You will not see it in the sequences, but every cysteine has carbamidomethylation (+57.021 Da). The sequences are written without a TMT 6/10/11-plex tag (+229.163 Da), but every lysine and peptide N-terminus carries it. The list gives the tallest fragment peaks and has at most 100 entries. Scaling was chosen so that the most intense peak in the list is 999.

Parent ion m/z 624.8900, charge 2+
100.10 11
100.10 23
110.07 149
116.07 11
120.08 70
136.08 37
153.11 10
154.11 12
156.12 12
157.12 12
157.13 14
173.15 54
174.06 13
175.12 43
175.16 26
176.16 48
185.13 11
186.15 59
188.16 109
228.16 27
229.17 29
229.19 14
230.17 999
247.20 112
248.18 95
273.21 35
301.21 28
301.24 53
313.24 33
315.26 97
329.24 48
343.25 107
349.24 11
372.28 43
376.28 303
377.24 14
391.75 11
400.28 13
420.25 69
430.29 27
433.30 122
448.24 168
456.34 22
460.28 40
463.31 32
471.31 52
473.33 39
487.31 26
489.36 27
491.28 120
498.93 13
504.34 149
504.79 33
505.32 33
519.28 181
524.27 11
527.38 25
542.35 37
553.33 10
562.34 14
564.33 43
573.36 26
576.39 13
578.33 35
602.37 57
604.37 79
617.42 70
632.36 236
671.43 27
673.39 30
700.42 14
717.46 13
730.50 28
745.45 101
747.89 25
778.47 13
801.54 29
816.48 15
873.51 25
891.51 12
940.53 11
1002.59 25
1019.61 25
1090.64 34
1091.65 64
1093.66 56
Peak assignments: y1 (376.28); y2 (463.31); y3 (576.39); y5 (778.47); b1 (343.25); b2 (471.31); b3 (542.35); b4 (673.39); b6 (873.51); a1 (315.26); whole tag (230.17)
Candidate sequences:
- LQAMLSK 90%
Modifications: only the fixed ones
Matched intensity: 33%
Cleavages seen: 6 of 6
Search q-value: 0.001
Protein match: Multimerin-2 (Mmrn2, A6H6E2)
Species: Mus musculus
Measured neutral mass: 1247.765 Da
Residues whose order the peaks leave open: none

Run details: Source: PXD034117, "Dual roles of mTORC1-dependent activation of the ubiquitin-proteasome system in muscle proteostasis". The sample analysed here came from Mus musculus. Gastrocnemius or tibialis anterior lysed in SDC, trypsin digested, TMT 10-plex labeled, high-pH fractionated into 12 fractions; nanoLC (EASY-nLC 1000, C18, 90 min gradient) on Q Exactive HF, HCD. Recorded for this sample: material: skeletal muscle. The proteins were cleaved with trypsin. The instrument in this experiment was Q Exactive HF.